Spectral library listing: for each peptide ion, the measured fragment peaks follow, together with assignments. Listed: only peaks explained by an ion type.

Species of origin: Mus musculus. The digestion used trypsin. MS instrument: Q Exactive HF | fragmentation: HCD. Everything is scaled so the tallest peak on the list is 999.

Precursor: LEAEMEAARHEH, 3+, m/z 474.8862
980.435; 285 <y8> / 849.393; 303 <y7> / 720.353; 383 <y6> /
655.289; 611 <y11 2+> / 649.307; 183 <y5> / 646.274; 211 <y11-H2O 2+> /
590.759; 408 <y10 2+> / 578.272; 139 <y4> / 555.245; 165 <y9 2+> /
546.241; 154 <y9-H2O 2+> / 492.231; 282 <b9-H2O 2+> / 490.721; 314 <y8 2+> /
425.211; 111 <b4-H2O> / 422.179; 122 <y3> / 267.108; 173 <y2-H2O> /
261.091; 118 <internal EM> / 243.136; 483 <b2> / 215.139; 999 <a2> /
201.087; 457 <internal EA> / 173.092; 294 <internal EA-CO> / 156.077; 892 <y1> /
110.072; 763 <Imm-H> / 104.053; 138 <Imm-M> / 102.055; 511 <Imm-E>
ID confidence: 99%

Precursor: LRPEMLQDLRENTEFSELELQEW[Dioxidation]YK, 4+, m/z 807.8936
1166.074; 409 <b19 2+> / 1140.546; 148 <y8> / 1101.550; 145 <b18 2+> /
1045.004; 999 <b17 2+> / 1036.498; 95 <b17-NH3 2+> / 1027.475; 340 <y7> /
1010.448; 64 <y7-NH3> / 1009.463; 72 <y7-H2O> / 983.495; 217 <b8> /
980.486; 205 <b16 2+> / 971.477; 275 <b16-H2O 2+> / 936.967; 272 <b15 2+> /
898.427; 375 <y6> / 863.431; 756 <b14 2+> / 798.902; 255 <b13 2+> /
789.903; 96 <b13-H2O 2+> / 785.342; 293 <y5> / 768.321; 191 <y5-NH3> /
767.333; 74 <y5-H2O> / 748.384; 63 <b12 2+> / 657.285; 330 <y4> /
635.306; 86 <y9 2+> / 528.248; 138 <y3> / 511.217; 82 <y3-NH3> /
310.177; 154 <y2> / 243.132; 156 <internal EL> / 242.150; 148 <internal LQ> /
225.124; 76 <internal EL-H2O> / 215.138; 120 <internal EL-CO> / 214.156; 99 <internal LQ-CO> /
147.113; 224 <y1> / 136.076; 169 <Imm-Y> / 130.086; 110 <y1-NH3> /
129.103; 125 <y1-H2O> / 120.081; 459 <Imm-F> / 102.056; 252 <Imm-E> /
101.071; 72 <Imm-Q>
ID confidence: 90%

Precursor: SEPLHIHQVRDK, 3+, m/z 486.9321
895.509; 183 <y7> / 782.425; 451 <y6> / 645.365; 136 <y5> /
621.856; 937 <y10 2+> / 613.345; 91 <y10-NH3 2+> / 612.854; 80 <y10-H2O 2+> /
573.333; 186 <y9 2+> / 516.789; 550 <y8 2+> / 461.287; 82 <internal PLHI> /
448.261; 70 <y7 2+> / 414.908; 372 <y10 3+> / 348.204; 239 <internal PLH> /
266.124; 102 <internal HQ> / 251.150; 156 <internal LH> / 223.155; 146 <internal LH-CO> /
217.082; 365 <b2> / 211.145; 81 <internal PL> / 189.087; 932 <a2> /
183.149; 157 <internal PL-CO> / 147.113; 427 <y1> / 130.087; 365 <y1-NH3> /
129.103; 630 <y1-H2O> / 110.072; 999 <Imm-H> / 102.055; 156 <Imm-E> /
101.071; 117 <Imm-Q>
ID confidence: 99%

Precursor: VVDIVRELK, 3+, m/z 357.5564
872.517; 540 <y7> / 757.492; 339 <y6> / 644.408; 631 <y5> /
627.384; 89 <y5-NH3> / 626.396; 151 <y5-H2O> / 545.340; 292 <y4> /
498.303; 116 <internal IVRE> / 486.297; 446 <y8 2+> / 484.289; 107 <internal DIVR> /
436.763; 587 <y7 2+> / 379.250; 361 <y6 2+> / 260.196; 481 <y2> /
199.144; 132 <b2> / 171.149; 999 <a2> / 147.113; 814 <y1> /
130.086; 526 <y1-NH3> / 129.102; 646 <y1-H2O>
ID confidence: 99%

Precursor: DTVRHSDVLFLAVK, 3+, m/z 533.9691
1023.521; 142 <b9> / 910.438; 181 <b8> / 811.369; 250 <b7> /
690.455; 215 <y6> / 642.339; 112 <b11 2+> / 609.312; 136 <b5> /
585.798; 482 <b10 2+> / 577.376; 309 <y5> / 512.265; 703 <b9 2+> /
455.722; 529 <b8 2+> / 430.304; 182 <y4> / 406.188; 999 <b7 2+> /
397.182; 161 <b7-H2O 2+> / 348.674; 117 <b6 2+> / 332.197; 159 <internal FLA> /
317.219; 180 <y3> / 261.159; 156 <internal LF> / 246.181; 271 <y2> /
233.165; 105 <internal LF-CO> / 217.081; 131 <b2> / 189.087; 179 <a2> /
171.113; 220 <internal AV> / 147.113; 825 <y1> / 130.086; 534 <y1-NH3> /
129.102; 542 <y1-H2O> / 120.081; 479 <Imm-F> / 110.072; 282 <Imm-H>
ID confidence: 99%